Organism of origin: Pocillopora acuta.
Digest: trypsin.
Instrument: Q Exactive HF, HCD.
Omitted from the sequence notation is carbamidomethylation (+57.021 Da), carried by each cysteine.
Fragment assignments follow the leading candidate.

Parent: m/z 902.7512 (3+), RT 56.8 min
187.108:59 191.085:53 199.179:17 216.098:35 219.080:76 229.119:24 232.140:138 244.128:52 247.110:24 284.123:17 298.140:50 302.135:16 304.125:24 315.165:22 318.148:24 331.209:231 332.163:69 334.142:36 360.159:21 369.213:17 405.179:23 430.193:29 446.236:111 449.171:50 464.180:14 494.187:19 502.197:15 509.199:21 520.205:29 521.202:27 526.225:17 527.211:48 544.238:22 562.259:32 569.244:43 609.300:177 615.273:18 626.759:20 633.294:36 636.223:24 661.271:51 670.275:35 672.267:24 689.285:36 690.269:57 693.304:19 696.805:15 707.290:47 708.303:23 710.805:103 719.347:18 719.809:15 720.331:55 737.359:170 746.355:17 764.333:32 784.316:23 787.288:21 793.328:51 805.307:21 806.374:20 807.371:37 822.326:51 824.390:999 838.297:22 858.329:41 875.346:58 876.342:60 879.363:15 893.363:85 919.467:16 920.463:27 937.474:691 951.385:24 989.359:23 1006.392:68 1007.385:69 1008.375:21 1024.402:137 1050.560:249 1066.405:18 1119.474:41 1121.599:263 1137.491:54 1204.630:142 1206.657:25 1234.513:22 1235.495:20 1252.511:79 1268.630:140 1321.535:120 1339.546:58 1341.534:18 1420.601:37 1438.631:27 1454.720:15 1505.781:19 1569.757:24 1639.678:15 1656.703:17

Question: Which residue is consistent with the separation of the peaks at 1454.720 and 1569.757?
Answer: A gap of 115.037 fits aspartate (D), residue mass 115.027.

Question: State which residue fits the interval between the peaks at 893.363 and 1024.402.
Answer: The gap equals 131.039 and corresponds to methionine (M), which has a residue mass of 131.040.

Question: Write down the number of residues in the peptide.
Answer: The peptide is 25 residues long.

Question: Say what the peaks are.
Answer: {"b2": 187.108, "internal-M[Oxidation]A-28": 191.085, "internal-SQ": 216.098, "internal-M[Oxidation]A": 219.080, "internal-LD": 229.119, "y2": 232.140, "b3": 244.128, "internal-VM[Oxidation]": 247.110, "internal-DSV-18": 284.123, "internal-DSV": 302.135, "b4": 315.165, "internal-VM[Oxidation]A": 318.148, "y3": 331.209, "internal-M[Oxidation]AL": 332.163, "internal-SVM[Oxidation]": 334.142, "internal-MLD": 360.159, "internal-SVM[Oxidation]A": 405.179, "b5": 430.193, "y4": 446.236, "internal-DSVM[Oxidation]": 449.171, "internal-ADNY": 464.180, "internal-SQYD": 494.187, "b6-18": 526.225, "b6-17": 527.211, "b6": 544.238, "y5": 609.300, "b7-18": 689.285, "b7-17": 690.269, "y6-18": 719.347, "y6-17": 720.331, "y6": 737.359, "b8-17": 805.307, "y7-18": 806.374, "b8": 822.326, "y7": 824.390, "b9-18": 875.346, "b9-17": 876.342, "b9": 893.363, "y8-18": 919.467, "y8": 937.474, "b10-18": 1006.392, "b10-17": 1007.385, "b10": 1024.402, "y9": 1050.560, "b11-18": 1119.474, "y10": 1121.599, "b11": 1137.491, "y11-64": 1204.630, "b12-18": 1234.513, "b12-17": 1235.495, "b12": 1252.511, "y11": 1268.630, "b13-18": 1321.535, "b13": 1339.546, "b14-18": 1420.601, "y13": 1454.720, "y14": 1569.757}

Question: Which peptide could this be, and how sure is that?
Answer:
#1 SVGADNYDAMLDSVM[Oxidation]ALISQYDVGR (secure)